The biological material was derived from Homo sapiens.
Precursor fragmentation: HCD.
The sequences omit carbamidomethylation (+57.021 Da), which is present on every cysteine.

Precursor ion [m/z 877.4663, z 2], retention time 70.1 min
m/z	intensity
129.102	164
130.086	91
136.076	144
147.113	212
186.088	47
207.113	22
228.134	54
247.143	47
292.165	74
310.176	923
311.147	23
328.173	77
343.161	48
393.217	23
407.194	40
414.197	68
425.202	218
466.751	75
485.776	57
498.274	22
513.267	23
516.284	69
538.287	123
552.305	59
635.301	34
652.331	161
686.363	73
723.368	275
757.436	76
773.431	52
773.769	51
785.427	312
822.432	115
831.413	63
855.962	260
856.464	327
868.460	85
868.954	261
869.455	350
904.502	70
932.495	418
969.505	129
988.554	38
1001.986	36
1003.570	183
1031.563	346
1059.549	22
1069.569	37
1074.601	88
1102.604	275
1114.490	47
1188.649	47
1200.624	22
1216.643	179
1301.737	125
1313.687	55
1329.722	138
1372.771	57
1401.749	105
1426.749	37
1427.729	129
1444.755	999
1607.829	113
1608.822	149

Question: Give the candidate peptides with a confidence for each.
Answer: (+43.01)-AGRLGSTVFVANLDYK
Est. probability: 99%

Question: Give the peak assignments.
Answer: y1-H2O = 129.102, y1-NH3 = 130.086, imm. Y = 136.076, y1 = 147.113, AN internal = 186.088, NL internal = 228.134, VF internal = 247.143, y2-H2O = 292.165, y2 = 310.176, b3-NH3 = 311.147, b3 = 328.173, NLD internal = 343.161, b8++ = 393.217, y3-H2O = 407.194, ANLD internal = 414.197, y3 = 425.202, b9++ = 466.751, b5 = 498.274, b10++ = 516.284, y4 = 538.287, y5-NH3 = 635.301, y5 = 652.331, b7 = 686.363, y6 = 723.368, a8 = 757.436, b8 = 785.427, y7 = 822.432, p-H2O++ = 868.460, p-NH3++ = 868.954, p-NH3++ M+1 = 869.455, a9 = 904.502, b9 = 932.495, y8 = 969.505, a10 = 1003.570, b10 = 1031.563, a11 = 1074.601, b11 = 1102.604, a12 = 1188.649, b12 = 1216.643, a13 = 1301.737, b13 = 1329.722, y13 = 1426.749, b14-NH3 = 1427.729, b14 = 1444.755, b15 = 1607.829, b15 M+1 = 1608.822